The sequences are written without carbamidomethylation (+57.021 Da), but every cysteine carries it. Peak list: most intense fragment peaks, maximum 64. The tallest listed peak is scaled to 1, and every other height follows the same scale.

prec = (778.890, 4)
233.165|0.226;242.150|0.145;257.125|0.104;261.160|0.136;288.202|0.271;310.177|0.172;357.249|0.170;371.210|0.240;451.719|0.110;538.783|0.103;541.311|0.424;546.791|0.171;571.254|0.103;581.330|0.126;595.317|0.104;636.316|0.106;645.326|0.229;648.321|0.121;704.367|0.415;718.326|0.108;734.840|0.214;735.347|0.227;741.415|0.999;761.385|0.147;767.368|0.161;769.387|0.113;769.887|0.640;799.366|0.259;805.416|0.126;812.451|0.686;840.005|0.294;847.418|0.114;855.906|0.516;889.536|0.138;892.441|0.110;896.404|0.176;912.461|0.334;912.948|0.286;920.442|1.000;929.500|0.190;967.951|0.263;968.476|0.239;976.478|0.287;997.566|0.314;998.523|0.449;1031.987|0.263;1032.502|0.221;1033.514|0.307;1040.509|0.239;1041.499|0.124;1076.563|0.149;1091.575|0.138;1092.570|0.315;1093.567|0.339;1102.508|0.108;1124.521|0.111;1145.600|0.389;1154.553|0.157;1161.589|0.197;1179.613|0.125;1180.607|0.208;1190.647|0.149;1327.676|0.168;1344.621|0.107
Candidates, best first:
- RLEAAYTDLQQILESEKDLEQAEEYK (prob. 0.99)
Elemental formula: C135H214N34O50; Monoisotopic mass: 3111.5248 Da; Share of listed intensity explained: 40%; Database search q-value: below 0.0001; Precursor neutral mass: 3111.531 Da
Ion assignments: y2 = 310.177, b8-H2O²⁺ = 451.719, b5 = 541.311, b11-H2O²⁺ = 636.316, b11²⁺ = 645.326, b6 = 704.367, y12²⁺ = 734.840, y12²⁺ iso1 = 735.347, y6 = 767.368, y13²⁺ = 799.366, b7 = 805.416, y14²⁺ = 855.906, y7 = 896.404, y15²⁺ = 912.461, b8 = 920.442, y16-NH3²⁺ = 967.951, y16²⁺ = 976.478, y17-NH3²⁺ = 1031.987, b9 = 1033.514, y17²⁺ = 1040.509, y9 = 1124.521, y19²⁺ = 1154.553, b10 = 1161.589
Probably co-isolated: ESKKEDLVFIFWAPESAPLK, 3+, precursor 778.75. Ions: y3 = 357.249, y7 = 741.415, y8 = 812.451, y9 = 998.523, b9 = 1076.563, y10 = 1145.600

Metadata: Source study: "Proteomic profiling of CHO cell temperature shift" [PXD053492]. Sample from Cricetulus griseus. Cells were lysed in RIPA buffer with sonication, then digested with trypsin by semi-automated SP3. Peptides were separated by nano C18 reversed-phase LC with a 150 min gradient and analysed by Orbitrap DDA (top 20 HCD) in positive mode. Protease for the digest: trypsin. Instrument and fragmentation method: Orbitrap Eclipse, HCD.